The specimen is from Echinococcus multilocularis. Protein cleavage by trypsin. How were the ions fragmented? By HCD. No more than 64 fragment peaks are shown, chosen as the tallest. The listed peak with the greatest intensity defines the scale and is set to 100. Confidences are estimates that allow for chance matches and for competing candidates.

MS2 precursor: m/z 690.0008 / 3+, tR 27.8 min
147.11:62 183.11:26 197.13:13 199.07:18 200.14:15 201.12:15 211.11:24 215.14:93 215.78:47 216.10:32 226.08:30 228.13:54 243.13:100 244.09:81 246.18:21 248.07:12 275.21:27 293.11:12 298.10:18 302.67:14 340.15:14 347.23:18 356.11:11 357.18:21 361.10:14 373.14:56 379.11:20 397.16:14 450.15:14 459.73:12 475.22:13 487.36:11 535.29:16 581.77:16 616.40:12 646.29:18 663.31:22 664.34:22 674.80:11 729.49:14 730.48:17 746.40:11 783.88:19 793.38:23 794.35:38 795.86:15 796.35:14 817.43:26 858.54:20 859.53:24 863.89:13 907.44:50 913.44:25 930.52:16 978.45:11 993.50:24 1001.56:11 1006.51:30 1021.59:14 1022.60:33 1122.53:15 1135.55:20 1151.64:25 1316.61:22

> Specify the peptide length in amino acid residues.
Number of residues: 18.

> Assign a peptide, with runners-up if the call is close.
LEVC(+57.02)HLGHESLEEGMTVK
Match probability: 0.99

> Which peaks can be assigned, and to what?
- 243.13: b2+
- 215.14: a2+
- 147.11: y1+
- 913.44: y16++
- 993.50: y9+
- 793.38: y7+
- 664.34: y6+
- 1316.61: y12+
- 246.18: y2+
- 783.88: y14++
- 347.23: y3+
- 581.77: b10++
- 535.29: y5+
- 795.86: b14++
- 1122.53: y10+
- 397.16: int(VC(+57.02)H)
- 863.89: y15++
Further peaks fit a co-eluting peptide: LNEYEIELVKK, 2+, precursor 689.39. Ions: b2+ 228.13, y2+ 275.21, b3+ 357.18, y4+ 487.36, y5+ 616.40, y6+ 729.49